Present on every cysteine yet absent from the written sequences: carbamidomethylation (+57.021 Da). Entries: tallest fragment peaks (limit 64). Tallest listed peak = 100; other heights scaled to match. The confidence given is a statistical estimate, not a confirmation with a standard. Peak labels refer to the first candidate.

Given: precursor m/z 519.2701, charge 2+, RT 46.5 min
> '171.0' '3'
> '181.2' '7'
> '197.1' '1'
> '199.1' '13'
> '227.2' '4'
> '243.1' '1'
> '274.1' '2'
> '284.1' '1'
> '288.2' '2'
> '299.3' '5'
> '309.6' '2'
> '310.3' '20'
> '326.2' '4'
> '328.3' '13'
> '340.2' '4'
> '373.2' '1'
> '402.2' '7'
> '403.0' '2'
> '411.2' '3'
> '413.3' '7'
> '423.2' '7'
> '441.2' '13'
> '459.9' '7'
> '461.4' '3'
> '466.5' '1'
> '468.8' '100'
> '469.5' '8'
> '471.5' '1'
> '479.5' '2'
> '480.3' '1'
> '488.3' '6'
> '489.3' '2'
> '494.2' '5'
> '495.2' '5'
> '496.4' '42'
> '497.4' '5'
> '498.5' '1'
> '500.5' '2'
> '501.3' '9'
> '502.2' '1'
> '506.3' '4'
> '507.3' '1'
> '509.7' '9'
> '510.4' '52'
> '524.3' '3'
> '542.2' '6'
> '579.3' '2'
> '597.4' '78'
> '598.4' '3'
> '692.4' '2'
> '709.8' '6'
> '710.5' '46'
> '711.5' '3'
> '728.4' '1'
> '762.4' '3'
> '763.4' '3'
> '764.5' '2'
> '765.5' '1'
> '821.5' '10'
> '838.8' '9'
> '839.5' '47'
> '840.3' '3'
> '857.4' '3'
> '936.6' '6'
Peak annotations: 496.4 (y3); 597.4 (y4); 299.3 (y4++); 710.5 (y5); 839.5 (y6); 936.6 (y7); 468.8 (y7++); 199.1 (b2); 328.3 (b3); 441.2 (b4); 542.2 (b5); 728.4 (b6); 857.4 (b7); 579.3 (y4-H2O); 692.4 (y5-H2O); 821.5 (y6-H2O); 423.2 (b4-H2O); 524.3 (b5-H2O); 310.3 (y2 or b3-H2O); 510.4 (precursor-H2O++); 497.4 (y3 isotope); 598.4 (y4 isotope); 711.5 (y5 isotope); 840.3 (y6 isotope)
Candidate sequences:
  TPELTWER(+6.02) (confidence 99%)
Molecular formula: C40[13C]6H70N12O15; Theoretical neutral mass: 1036.5285 Da; Explained intensity: 77%; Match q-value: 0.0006; Observed mass: 1036.526 Da; Residues the ladder does not order: none

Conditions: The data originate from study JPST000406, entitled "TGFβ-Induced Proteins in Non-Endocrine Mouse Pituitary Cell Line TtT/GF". The sample derives from Mus musculus. Sample conditions: strain: TtT/GF; material: cultured cells; silac mix: vehicle (light) and SB431542 TGFβ receptor I inhibitor (heavy); fraction: fraction 4. Protease for the digest: trypsin. Run on LTQ Orbitrap. Fragment masses are of low resolution, good to about 0.5 m/z.